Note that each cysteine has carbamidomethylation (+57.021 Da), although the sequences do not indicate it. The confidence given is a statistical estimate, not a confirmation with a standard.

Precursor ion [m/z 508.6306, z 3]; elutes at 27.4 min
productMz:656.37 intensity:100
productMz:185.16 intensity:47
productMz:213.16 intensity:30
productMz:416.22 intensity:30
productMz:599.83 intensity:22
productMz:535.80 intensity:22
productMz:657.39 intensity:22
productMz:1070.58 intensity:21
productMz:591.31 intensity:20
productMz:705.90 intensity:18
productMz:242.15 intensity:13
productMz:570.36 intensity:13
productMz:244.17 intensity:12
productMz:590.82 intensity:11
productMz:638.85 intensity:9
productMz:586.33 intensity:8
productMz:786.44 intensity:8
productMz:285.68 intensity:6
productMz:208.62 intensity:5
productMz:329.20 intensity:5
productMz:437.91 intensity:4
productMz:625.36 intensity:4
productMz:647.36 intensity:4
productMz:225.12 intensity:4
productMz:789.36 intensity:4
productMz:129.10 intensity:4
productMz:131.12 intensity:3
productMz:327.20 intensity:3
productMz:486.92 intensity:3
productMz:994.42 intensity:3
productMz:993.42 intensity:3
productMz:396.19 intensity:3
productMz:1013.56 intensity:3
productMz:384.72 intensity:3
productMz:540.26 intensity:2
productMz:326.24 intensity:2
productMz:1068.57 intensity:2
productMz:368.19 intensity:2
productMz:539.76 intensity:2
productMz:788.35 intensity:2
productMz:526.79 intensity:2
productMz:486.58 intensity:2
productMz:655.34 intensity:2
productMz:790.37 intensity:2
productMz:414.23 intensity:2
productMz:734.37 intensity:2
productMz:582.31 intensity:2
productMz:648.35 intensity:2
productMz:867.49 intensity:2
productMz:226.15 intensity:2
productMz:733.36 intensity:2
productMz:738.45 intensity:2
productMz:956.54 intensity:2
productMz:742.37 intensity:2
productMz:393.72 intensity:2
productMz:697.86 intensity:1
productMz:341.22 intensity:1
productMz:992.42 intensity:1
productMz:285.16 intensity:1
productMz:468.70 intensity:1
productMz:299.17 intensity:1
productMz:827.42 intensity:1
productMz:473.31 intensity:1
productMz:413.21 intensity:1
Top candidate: IVLQGGGLESPTKPK (99%)
PTMs: none
Chemical formula: C68H118N18O21
Calculated monoisotopic mass: 1522.8719 Da
Intensity explained: 80%
Backbone bonds with an ion: 12 of 14
Neutral mass: 1522.870 Da
Residues the ladder does not order: T12-K13, P14-K15
Labelled peaks:
productMz:656.37 intensity:100 assignment:y13++
productMz:185.16 intensity:47 assignment:a2
productMz:213.16 intensity:30 assignment:b2
productMz:416.22 intensity:30 assignment:?
productMz:599.83 intensity:22 assignment:y12++
productMz:535.80 intensity:22 assignment:y11++
productMz:657.39 intensity:22 assignment:y6
productMz:1070.58 intensity:21 assignment:y11
productMz:591.31 intensity:20 assignment:y12-NH3++
productMz:705.90 intensity:18 assignment:y14++
productMz:242.15 intensity:13 assignment:int. LQ
productMz:570.36 intensity:13 assignment:y5
productMz:244.17 intensity:12 assignment:y2
productMz:590.82 intensity:11 assignment:y12-H2O++
productMz:638.85 intensity:9 assignment:?
productMz:586.33 intensity:8 assignment:?
productMz:786.44 intensity:8 assignment:y7
productMz:285.68 intensity:6 assignment:y5++
productMz:208.62 intensity:5 assignment:?
productMz:329.20 intensity:5 assignment:y6++
productMz:437.91 intensity:4 assignment:y13+++
productMz:625.36 intensity:4 assignment:b7
productMz:647.36 intensity:4 assignment:y13-H2O++
productMz:225.12 intensity:4 assignment:?
productMz:789.36 intensity:4 assignment:?
productMz:129.10 intensity:4 assignment:y1-H2O
productMz:131.12 intensity:3 assignment:?
productMz:327.20 intensity:3 assignment:int. PTK
productMz:486.92 intensity:3 assignment:?
productMz:994.42 intensity:3 assignment:?
productMz:993.42 intensity:3 assignment:?
productMz:396.19 intensity:3 assignment:?
productMz:1013.56 intensity:3 assignment:y10
productMz:384.72 intensity:3 assignment:y7-H2O++
productMz:540.26 intensity:2 assignment:?
productMz:326.24 intensity:2 assignment:b3
productMz:1068.57 intensity:2 assignment:?
productMz:368.19 intensity:2 assignment:?
productMz:539.76 intensity:2 assignment:?
productMz:788.35 intensity:2 assignment:?
productMz:526.79 intensity:2 assignment:y11-H2O++
productMz:486.58 intensity:2 assignment:?
productMz:655.34 intensity:2 assignment:?
productMz:790.37 intensity:2 assignment:?
productMz:414.23 intensity:2 assignment:int. SPTK
productMz:734.37 intensity:2 assignment:?
productMz:582.31 intensity:2 assignment:?
productMz:648.35 intensity:2 assignment:?
productMz:867.49 intensity:2 assignment:b9
productMz:226.15 intensity:2 assignment:y2-H2O
productMz:733.36 intensity:2 assignment:?
productMz:738.45 intensity:2 assignment:b8
productMz:956.54 intensity:2 assignment:y9
productMz:742.37 intensity:2 assignment:?
productMz:393.72 intensity:2 assignment:y7++
productMz:697.86 intensity:1 assignment:?
productMz:341.22 intensity:1 assignment:int. VLQ
productMz:992.42 intensity:1 assignment:?
productMz:285.16 intensity:1 assignment:int. GGGL
productMz:468.70 intensity:1 assignment:?
productMz:299.17 intensity:1 assignment:int. LQG
productMz:827.42 intensity:1 assignment:?
productMz:473.31 intensity:1 assignment:y4
productMz:413.21 intensity:1 assignment:?

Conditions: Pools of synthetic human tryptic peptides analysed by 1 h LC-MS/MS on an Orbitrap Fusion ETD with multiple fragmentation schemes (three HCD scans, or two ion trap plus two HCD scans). Recorded for this sample: run type: standard. Fragment ions were generated by HCD. The sample consists of synthetic peptides.